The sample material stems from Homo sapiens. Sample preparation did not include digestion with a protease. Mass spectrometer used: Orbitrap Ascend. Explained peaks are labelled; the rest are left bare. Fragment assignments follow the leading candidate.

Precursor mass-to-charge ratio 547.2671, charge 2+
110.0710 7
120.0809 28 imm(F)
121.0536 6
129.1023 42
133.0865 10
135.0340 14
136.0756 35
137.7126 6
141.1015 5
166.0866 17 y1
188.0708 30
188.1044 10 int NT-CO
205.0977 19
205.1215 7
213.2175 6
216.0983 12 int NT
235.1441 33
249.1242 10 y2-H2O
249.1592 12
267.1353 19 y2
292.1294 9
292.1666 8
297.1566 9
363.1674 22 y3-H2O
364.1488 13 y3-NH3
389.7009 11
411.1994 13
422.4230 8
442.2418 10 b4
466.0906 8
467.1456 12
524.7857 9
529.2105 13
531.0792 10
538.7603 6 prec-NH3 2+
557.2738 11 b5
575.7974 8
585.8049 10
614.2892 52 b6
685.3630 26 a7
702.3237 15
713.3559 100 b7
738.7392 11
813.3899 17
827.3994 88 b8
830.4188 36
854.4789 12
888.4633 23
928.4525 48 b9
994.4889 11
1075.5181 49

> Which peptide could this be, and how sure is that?
#1 RAVDDGVNTF, confident

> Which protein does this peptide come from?
T-complex protein 1 subunit theta (CCT8, P50990), residues 390 to 399.